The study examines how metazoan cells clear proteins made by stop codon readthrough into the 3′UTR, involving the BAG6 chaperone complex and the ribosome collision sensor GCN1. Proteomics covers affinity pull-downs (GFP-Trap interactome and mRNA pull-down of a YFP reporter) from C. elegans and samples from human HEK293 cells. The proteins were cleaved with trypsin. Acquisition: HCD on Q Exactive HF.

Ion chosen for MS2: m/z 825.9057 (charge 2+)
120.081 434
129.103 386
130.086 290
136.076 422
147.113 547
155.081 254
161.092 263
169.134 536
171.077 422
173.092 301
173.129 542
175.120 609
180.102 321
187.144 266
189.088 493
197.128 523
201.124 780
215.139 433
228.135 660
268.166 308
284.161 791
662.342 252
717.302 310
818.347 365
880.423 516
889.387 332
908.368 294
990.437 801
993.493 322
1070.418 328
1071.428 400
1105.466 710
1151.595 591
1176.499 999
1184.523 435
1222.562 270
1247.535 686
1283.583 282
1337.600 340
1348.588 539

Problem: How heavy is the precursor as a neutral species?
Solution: A neutral mass of 1649.797 Da follows from (m/z − 1.00728) × 2.

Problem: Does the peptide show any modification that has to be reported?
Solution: The answer is yes: dioxidation on W8.

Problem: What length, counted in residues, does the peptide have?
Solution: 14 residues in total.

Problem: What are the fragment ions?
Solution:
  147.11 y1 +K
  662.34 y6
  880.42 y7 +W[Dioxidation]
  993.49 y8 +I
  1222.56 y10 +ND
  1337.60 y11 +D
  201.12 b2 +LS
  129.10 y1-H2O
  130.09 y1-NH3
  173.13 a2

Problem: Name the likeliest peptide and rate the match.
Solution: LSIDNDIW[Dioxidation]STNNVK
Est. probability: 90%

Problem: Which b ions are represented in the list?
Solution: b2.